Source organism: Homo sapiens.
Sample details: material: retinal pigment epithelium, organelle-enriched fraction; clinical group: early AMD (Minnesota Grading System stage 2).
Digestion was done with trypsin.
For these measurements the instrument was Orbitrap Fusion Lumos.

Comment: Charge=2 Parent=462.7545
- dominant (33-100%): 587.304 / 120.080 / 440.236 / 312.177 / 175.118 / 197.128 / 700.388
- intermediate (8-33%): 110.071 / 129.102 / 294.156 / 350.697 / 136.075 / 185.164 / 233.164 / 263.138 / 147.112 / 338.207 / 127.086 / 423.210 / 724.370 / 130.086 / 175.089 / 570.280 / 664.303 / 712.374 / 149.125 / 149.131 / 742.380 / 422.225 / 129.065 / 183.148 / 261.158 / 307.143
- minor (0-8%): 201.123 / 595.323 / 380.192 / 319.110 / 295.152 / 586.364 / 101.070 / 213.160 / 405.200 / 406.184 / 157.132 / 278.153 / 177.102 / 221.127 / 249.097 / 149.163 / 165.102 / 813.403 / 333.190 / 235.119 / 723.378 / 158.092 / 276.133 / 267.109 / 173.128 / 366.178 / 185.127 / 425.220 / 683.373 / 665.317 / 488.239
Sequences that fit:
1. [Gln->pyro-Glu]-QILFQHR, 99%
Calculated monoisotopic mass: 923.4977 Da; Error: -3.6 ppm; Share of listed intensity explained: 62%; Source protein: E3 UFM1-protein ligase 1 (UFL1, O94874); Species: Homo sapiens; Neutral mass: 923.494 Da
Fragment annotation: immonium Q at 101.070, immonium H at 110.071, immonium F at 120.080, y1-NH3 at 158.092, y1 at 175.118, a2 at 197.128, internal LF-CO at 233.164, internal LF at 261.158, internal FQ at 276.133, y4 2+ at 294.156, y2-NH3 at 295.152, y2 at 312.177, b3 at 338.207, y5 2+ at 350.697, y3-H2O at 422.225, y3-NH3 at 423.210, y3 at 440.236, y4-NH3 at 570.280, y4 at 587.304, b5-H2O at 595.323, y5 at 700.388